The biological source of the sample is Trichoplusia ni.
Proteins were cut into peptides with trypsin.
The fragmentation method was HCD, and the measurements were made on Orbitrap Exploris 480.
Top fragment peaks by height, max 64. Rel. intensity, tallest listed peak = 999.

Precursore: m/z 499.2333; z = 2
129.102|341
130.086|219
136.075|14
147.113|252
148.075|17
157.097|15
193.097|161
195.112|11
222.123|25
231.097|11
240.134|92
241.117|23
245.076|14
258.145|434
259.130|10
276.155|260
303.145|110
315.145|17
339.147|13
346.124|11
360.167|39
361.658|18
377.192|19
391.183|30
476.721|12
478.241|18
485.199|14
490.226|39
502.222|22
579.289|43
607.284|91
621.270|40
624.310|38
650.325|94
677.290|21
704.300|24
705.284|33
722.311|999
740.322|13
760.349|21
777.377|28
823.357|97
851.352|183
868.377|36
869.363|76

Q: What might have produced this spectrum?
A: {"[Carbamidomethyl]-YRTEDEK": "fairly high, 90%"}

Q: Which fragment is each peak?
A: 129.102 [y(1)-18]; 130.086 [y(1)-17]; 136.075 [immonium Y]; 147.113 [y(1)]; 193.097 [a(1)]; 231.097 [TE internal]; 245.076 [ED internal]; 258.145 [y(2)-18]; 259.130 [y(2)-17]; 276.155 [y(2)]; 346.124 [TED internal]; 360.167 [b(2)-17]; 361.658 [b(5)^2]; 377.192 [b(2)]; 391.183 [y(3)]; 478.241 [b(3)]; 490.226 [precursor-18^2]; 502.222 [RTED internal]; 579.289 [a(4)]; 607.284 [b(4)]; 621.270 [y(5)]; 704.300 [b(5)-18]; 705.284 [b(5)-17]; 722.311 [b(5)]; 760.349 [y(6)-17]; 777.377 [y(6)]; 823.357 [a(6)]; 851.352 [b(6)]

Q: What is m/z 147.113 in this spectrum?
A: The peak at m/z 147.113 comes from y(1), that is, the last residue (K), charge 1+.

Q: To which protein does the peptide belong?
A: Heat shock 70 kDa protein cognate 4 (LOC113506423, A0A7E5WY23), residues 527 to 533 (shared; other genes: 2).

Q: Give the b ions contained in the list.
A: b2, b3, b4, b5 and b6.

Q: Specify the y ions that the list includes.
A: y1, y2, y3, y5 and y6.